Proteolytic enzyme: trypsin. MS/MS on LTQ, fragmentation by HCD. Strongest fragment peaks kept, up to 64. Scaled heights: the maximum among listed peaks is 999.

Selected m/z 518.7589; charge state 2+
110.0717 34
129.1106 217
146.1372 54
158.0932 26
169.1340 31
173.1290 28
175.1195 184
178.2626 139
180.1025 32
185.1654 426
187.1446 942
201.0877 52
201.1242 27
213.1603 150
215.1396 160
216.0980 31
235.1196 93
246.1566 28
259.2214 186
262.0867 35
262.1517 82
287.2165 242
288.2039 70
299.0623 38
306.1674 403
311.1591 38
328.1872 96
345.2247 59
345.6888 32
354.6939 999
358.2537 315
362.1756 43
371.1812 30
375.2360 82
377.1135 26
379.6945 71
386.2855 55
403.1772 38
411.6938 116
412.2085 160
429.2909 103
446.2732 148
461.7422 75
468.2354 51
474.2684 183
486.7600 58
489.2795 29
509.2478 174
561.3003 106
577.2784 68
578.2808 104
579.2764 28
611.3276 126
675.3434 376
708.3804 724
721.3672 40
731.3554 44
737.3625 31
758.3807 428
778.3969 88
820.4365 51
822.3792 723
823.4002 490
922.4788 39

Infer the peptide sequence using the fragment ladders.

The neutral mass is 1035.503 Da for the 2+ precursor at m/z 518.7589.

y ions, from the C-terminus, starting at water plus a proton (19.018):
y1 175.1195: +156.1017 = R
y2 262.1517: +87.0322 = S
y3 375.2360: +113.0843 = L/I
y4 446.2732: +71.0372 = A
y5 561.3003: +115.0271 = D
y6 675.3434: +114.0431 = N
y7 822.3792: +147.0358 = M(+15.99)
Mass difference, last y ion to MH+: 214.13 = possibly L/I + T (order not shown)

Stepping through the b ions from the N-terminus, beginning from a proton (1.007):
b2 215.1396: +214.1323 = possibly L/I + T (order not shown)
b3 362.1756: +147.0360 = M(+15.99)

Together the steps give [gap 214.1323]M[Oxidation]NDALSR, with each open stretch written as its mass. Leu and Ile weigh the same, so both are written L.

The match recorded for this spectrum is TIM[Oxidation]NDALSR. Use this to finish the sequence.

- TI: calculated 214.132, observed 214.1323
Whole peptide: calculated 1035.502 Da, measured 1035.503.

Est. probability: 0.99
What each peak is: 158.09 y1-NH3+, 175.12 y1+, 187.14 a2+, 215.14 b2+, 262.15 y2+, 362.18 b3+, 375.24 y3+, 377.11 M[Oxidation]ND internal, 379.69 y7-CH4SO++, 403.18 y7-NH3++, 411.69 y7++, 446.27 y4+, 468.24 y8++, 486.76 p-CH4SO++, 561.30 y5+, 675.34 y6+, 758.38 y7-CH4SO+, 822.38 y7+
Likely interfering peptide: LVDPHEVAR/2 at m/z 518.28, with 213.16 b2+, 246.16 y2+, 328.19 b3+, 345.22 y3+, 474.27 y4+, 611.33 y5+, 708.38 y6+, 922.48 y8+